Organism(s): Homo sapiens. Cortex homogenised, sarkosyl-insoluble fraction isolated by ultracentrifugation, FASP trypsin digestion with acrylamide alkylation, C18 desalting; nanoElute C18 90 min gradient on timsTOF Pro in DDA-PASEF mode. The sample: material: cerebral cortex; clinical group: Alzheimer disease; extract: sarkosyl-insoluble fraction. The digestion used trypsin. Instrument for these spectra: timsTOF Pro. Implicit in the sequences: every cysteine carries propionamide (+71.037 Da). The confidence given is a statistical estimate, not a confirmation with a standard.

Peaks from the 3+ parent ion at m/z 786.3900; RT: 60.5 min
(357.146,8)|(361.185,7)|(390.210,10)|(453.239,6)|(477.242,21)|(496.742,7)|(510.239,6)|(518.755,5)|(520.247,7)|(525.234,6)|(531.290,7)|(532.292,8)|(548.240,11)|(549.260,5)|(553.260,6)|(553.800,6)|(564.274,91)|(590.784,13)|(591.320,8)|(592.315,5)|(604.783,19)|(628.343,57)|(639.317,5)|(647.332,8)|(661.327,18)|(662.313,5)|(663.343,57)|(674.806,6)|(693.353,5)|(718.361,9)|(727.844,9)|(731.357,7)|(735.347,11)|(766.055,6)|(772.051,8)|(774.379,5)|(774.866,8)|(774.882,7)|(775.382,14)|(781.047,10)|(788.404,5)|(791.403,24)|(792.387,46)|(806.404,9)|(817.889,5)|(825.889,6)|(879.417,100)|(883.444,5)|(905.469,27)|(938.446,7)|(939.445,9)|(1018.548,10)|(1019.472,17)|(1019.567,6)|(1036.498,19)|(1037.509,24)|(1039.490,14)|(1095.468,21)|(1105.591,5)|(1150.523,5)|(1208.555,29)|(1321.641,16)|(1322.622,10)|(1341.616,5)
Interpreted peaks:
879.417 y9
564.274 y6
663.343 y7
792.387 y8
1208.555 b11
1037.509 y10 isotope
1095.468 b10
477.242 y5
604.783 b11++
1036.498 y10
661.327 b12++
1019.472 y10-NH3
1321.641 b12
548.240 b10++
735.347 b6
390.210 y4
774.866 b14-NH3++
731.357 b13-NH3++
510.239 y10-NH3++
518.755 y10++
774.379 y8-H2O
Rank 1: YGYTHLSTGDLLR(cit)SEVSSGSAR
Confidence in the match: tentative